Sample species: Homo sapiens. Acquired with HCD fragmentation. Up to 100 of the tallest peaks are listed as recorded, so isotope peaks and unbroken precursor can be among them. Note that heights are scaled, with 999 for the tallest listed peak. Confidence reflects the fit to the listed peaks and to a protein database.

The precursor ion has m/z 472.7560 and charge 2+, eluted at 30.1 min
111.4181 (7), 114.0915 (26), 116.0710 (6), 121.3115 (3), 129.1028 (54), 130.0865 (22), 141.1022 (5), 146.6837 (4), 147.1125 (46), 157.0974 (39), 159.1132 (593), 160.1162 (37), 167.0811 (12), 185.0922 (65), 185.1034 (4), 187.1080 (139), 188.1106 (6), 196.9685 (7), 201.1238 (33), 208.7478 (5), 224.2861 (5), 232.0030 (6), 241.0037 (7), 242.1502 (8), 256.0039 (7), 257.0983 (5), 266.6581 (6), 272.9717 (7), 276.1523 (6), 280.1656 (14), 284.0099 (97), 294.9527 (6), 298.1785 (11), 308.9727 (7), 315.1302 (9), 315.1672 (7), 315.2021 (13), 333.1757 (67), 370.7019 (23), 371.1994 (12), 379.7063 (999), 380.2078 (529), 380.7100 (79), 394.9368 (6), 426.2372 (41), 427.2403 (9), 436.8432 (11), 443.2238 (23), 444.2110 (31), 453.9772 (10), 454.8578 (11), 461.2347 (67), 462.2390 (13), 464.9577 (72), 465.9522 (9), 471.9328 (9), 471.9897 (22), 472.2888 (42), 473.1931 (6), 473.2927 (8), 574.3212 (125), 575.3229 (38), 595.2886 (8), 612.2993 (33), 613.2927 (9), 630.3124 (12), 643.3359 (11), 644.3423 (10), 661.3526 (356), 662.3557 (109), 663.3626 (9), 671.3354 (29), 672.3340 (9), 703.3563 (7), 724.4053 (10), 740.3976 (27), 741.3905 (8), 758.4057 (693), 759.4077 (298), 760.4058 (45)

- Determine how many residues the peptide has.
  Residues: 9.

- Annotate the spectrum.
  y(1)-H2O 129.1028
y(1)-NH3 130.0865
y(1) 147.1125
int PS-CO 157.0974
a(2) 159.1132
a(2) isotope 160.1162
int PS-H2O 167.0811
int PS 185.0922
b(2) 187.1080
b(2) isotope 188.1106
int SL 201.1238
int LQ 242.1502
y(2) 276.1523
int PSL-H2O 280.1656
int PSL 298.1785
int QGE 315.1302
y(3)-H2O 315.1672
y(3) 333.1757
y(7)-H2O 2+ 370.7019
y(7) 2+ 379.7063
y(7) 2+ isotope 380.2078
y(7) 2+ 2nd isotope 380.7100
int PSLQ 426.2372
int PSLQ isotope 427.2403
y(4)-H2O 443.2238
y(4)-NH3 444.2110
y(4) 461.2347
y(4) isotope 462.2390
y(5) 574.3212
y(5) isotope 575.3229
int PSLQGE 612.2993
y(6)-H2O 643.3359
y(6) 661.3526
y(6) isotope 662.3557
y(6) 2nd isotope 663.3626
y(7)-H2O 740.3976
y(7) 758.4057
y(7) isotope 759.4077
y(7) 2nd isotope 760.4058

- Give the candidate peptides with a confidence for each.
  SVPSLQGEK (0.99)

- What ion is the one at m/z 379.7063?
  That peak, m/z 379.7063, is y(7) 2+: the last 7 residues (PSLQGEK), charge 2+.

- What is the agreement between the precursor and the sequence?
  Theory gives m/z 472.7560; the error is then 0.0 ppm.